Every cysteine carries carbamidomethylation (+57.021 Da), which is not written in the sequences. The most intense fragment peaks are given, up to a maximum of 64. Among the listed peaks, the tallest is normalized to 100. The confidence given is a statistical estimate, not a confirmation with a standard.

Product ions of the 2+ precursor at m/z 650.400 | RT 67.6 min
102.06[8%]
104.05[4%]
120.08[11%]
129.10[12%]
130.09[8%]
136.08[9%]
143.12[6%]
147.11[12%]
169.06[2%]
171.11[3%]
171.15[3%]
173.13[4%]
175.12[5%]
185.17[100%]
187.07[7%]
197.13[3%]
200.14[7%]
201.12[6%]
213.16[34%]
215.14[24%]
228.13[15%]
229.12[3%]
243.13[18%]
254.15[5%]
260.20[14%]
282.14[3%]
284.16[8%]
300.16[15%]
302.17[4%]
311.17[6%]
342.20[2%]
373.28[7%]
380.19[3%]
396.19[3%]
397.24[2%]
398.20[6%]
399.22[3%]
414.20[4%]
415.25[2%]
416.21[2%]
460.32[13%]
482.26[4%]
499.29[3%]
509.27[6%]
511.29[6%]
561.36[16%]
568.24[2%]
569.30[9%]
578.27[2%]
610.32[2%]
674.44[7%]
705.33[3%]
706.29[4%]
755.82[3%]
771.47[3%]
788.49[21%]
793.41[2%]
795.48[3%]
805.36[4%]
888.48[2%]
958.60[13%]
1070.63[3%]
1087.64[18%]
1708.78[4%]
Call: VLEGINLTSILK, 99%
Formula: C59H106N14O18; Calculated monoisotopic mass: 1298.7810 Da; Bonds covered: 10 of 11; From protein: Aminopeptidase P family protein (FUT82_13130, A0A0B7GR24); Residues: 283-294; Order not shown by the fragments: V1-L2
Matched peaks: 102.06 = immonium E; 129.10 = y(1)-H2O; 130.09 = y(1)-NH3; 143.12 = GI-CO internal; 147.11 = y(1); 169.06 = EG-H2O internal; 171.11 = GI internal; 173.13 = SI-CO internal; 185.17 = a(2); 187.07 = EG internal; 197.13 = LT-H2O internal; 200.14 = IN-CO internal; 201.12 = SI internal; 213.16 = b(2); 215.14 = LT internal; 228.13 = IN internal; 243.13 = LE internal; 260.20 = y(2); 282.14 = LEG-H2O internal; 284.16 = LTS-H2O internal; 300.16 = LEG internal; 302.17 = LTS internal; 342.20 = b(3); 373.28 = y(3); 399.22 = b(4); 414.20 = EGIN internal; 415.25 = LTSI internal; 416.21 = NLTS internal; 460.32 = y(4); 561.36 = y(5); 674.44 = y(6); 771.47 = y(7)-NH3; 788.49 = y(7); 958.60 = y(9); 1087.64 = y(10)

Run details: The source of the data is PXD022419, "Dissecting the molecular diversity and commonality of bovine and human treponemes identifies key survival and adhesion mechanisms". Protein cleavage by trypsin. Spectra were acquired on Q Exactive.